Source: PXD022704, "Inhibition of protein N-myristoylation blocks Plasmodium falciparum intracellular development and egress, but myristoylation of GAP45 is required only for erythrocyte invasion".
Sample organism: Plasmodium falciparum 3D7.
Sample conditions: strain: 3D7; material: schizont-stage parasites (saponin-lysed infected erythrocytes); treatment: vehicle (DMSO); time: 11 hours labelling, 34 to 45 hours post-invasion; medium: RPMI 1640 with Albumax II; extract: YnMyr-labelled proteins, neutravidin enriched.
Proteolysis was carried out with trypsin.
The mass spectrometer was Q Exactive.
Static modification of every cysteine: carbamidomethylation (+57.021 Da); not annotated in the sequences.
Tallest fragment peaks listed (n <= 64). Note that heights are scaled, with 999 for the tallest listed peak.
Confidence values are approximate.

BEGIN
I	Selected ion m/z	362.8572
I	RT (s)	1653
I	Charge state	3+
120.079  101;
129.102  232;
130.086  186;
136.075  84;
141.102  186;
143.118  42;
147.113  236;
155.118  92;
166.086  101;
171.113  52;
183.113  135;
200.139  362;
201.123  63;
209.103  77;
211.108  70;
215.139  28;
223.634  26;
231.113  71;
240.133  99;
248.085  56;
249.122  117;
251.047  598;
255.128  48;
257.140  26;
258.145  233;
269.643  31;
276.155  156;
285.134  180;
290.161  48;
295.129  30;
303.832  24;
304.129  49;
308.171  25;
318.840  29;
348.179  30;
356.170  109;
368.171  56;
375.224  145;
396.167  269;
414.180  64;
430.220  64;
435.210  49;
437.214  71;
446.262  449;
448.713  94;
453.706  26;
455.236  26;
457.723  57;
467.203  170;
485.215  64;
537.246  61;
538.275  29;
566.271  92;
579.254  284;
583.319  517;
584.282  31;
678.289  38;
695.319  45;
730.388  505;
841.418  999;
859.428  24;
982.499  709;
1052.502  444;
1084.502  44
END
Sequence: NIEFHAVEK 99%
PTMs: none; Elemental formula: C49H75N13O15; Precursor error: -0.7 ppm; Cleavages seen: 7 of 8; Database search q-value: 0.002; From protein: Phosphatidylserine synthase, putative (PF3D7_1366800, C0H5K9); Position in protein: 96-104; Taxon: Plasmodium falciparum; Order taken from the database: N1-I2
Interpreted peaks:
841.42: y7-H2O
583.32: y5
730.39: y6
446.26: y4
200.14: a2
396.17: int EFH-H2O
147.11: y1
258.15: y2-H2O
129.10: y1-H2O
130.09: y1-NH3
285.13: int FH
276.16: y2
375.22: y3
356.17: int FHA
120.08: F immonium
209.10: int HA
437.21: int HAVE
211.11: b2-NH3
430.22: y7 2+
414.18: int EFH
485.22: int EFHA
171.11: int AV
695.32: b6-NH3
143.12: int AV-CO
223.63: y4 2+
257.14: int FH-CO
308.17: int HAV
859.43: y7